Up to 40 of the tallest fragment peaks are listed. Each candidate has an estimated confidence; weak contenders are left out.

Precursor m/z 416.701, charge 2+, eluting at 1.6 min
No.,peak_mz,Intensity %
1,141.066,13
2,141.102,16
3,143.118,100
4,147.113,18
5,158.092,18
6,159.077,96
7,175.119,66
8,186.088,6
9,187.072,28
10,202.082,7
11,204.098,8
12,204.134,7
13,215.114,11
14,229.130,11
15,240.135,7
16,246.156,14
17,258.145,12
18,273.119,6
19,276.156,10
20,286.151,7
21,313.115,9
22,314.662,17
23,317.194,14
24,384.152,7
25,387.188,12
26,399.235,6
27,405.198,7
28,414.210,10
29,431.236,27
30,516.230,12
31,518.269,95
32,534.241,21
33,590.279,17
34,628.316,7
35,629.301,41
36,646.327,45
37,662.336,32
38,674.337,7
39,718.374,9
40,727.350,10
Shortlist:
- DAQSNAAR: 99%
PTMs: none
Protein match: ATP-dependent RNA helicase A (DHX9, Q08211)
Species: Homo sapiens
Neutral mass: 831.387 Da
Order not shown by the fragments: D1-A2
Fragment matches: 158.09 = y1-NH3+, 159.08 = a2+, 175.12 = y1+, 186.09 = internal-NA, 187.07 = b2+, 202.08 = internal-SN, 229.13 = y2-NH3+, 246.16 = y2+, 273.12 = internal-SNA, 314.66 = y6-H2O++, 317.19 = y3+, 384.15 = b4-H2O+, 414.21 = y4-NH3+, 431.24 = y4+, 518.27 = y5+, 628.32 = y6-H2O+, 629.30 = y6-NH3+, 646.33 = y6+

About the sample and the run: The specimen is from Homo sapiens. The sample: clinical group: histologically normal; time: fetal; material: gut; extract: SDS-PAGE gel protein fractionation; method: gel fractionation, LTQ Orbitrap Velos; fraction: 05. Protease: trypsin. Fragmented using HCD.